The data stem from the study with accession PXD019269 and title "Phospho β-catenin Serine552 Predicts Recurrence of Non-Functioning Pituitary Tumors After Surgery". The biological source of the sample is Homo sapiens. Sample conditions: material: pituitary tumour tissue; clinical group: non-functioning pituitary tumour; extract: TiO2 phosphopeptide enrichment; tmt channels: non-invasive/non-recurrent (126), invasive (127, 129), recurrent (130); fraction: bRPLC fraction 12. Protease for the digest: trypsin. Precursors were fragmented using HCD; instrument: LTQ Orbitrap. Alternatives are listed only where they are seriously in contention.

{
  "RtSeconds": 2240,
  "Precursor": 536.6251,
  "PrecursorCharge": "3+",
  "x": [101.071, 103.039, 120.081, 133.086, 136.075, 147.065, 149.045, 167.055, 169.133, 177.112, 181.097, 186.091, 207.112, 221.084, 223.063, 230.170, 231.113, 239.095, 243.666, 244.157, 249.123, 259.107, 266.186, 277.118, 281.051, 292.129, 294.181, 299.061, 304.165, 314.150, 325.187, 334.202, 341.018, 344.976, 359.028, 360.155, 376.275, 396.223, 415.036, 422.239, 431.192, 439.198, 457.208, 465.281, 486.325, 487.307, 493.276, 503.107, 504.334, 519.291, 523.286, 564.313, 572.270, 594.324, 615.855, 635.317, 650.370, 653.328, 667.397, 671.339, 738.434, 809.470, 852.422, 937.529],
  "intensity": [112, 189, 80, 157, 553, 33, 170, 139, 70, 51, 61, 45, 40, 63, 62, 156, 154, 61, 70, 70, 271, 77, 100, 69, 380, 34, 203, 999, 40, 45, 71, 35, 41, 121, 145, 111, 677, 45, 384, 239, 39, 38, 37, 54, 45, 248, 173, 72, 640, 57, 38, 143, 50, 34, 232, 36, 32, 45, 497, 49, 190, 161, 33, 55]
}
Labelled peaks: 376.275 y(1)+; 504.334 y(2)+; 667.397 y(3)+; 334.202 y(3)++; 738.434 y(4)+; 809.470 y(5)+; 937.529 y(6)+; 615.855 y(9)++; 277.118 b(2)+; 572.270 b(5)+; 671.339 b(6)+; 486.325 y(2)-H2O+; 487.307 y(2)-NH3+; 244.157 y(2)-NH3++; 650.370 y(3)-NH3+; 259.107 b(2)-H2O+; 360.155 b(3)-H2O+; 457.208 b(4)-H2O+; 653.328 b(6)-H2O+; 852.422 b(8)-H2O+; 249.123 a(2)+; 292.129 int(YQ); 294.181 int(PPV); 325.187 int(PVQ); 396.223 int(PVQA); 422.239 int(PPVQ); 493.276 int(PPVQA); 564.313 int(PPVQAA); 101.071 imm(Q); 120.081 imm(F); 136.075 imm(Y); 230.170 whole tag
Best match: EFTPPVQAAYQK(+229.16) (firm, 99%)
Mods: a TMT 6/10/11-plex tag on K12
Formula: C72[13C]4H115N16[15N]O21
Monoisotopic mass: 1606.8558 Da
Explained intensity: 58%
Backbone bonds with an ion: 9 of 11
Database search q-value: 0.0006
Source protein: Hemoglobin subunit beta (HBB, P68871)
Position in protein: 122-133
Organism: Homo sapiens
Residues whose order the peaks leave open: E1-F2